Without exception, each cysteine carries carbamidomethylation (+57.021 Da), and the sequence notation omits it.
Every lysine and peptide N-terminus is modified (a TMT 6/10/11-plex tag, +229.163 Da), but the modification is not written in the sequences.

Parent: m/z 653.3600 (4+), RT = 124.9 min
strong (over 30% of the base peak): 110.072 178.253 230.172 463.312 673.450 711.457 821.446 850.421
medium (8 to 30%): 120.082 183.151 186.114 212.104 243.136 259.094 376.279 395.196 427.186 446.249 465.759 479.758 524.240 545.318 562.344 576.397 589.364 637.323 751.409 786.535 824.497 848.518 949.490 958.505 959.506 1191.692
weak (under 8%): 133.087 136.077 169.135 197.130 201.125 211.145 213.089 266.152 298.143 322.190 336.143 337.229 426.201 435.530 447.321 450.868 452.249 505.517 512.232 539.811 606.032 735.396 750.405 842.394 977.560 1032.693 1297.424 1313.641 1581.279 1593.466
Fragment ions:
y6: 711.457
y7 +H: 848.518
y8 +E: 977.560
y9 2+ +T: 539.811
y10 +I: 1191.692
b2 +SE: 446.249
b3 +V: 545.318
b4 +W[Trp->Kynurenin]: 735.396
b5 +D: 850.421
b6 +V: 949.490
H immonium: 110.072
tag ion: 230.172
Interpretation: SEVW[Trp->Kynurenin]DVLEEVITEHPVLLNR
Confidence in the match: highly likely, 90%
Modified residues: oxidation to kynurenine on W4
Precursor error: +7.9 ppm
Explained intensity: 29%
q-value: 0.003
Organism: Desulfitobacterium hafniense
Neutral mass: 2609.411 Da

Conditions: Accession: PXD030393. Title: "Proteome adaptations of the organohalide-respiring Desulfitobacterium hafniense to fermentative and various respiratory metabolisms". The sample material stems from Desulfitobacterium hafniense DCB-2. Sample details: strain: DCB-2; material: cells; extract: OFF-Gel peptide fraction; fraction: 01. The proteins had been digested by trypsin. Instrument and fragmentation method: Orbitrap Fusion Lumos, HCD.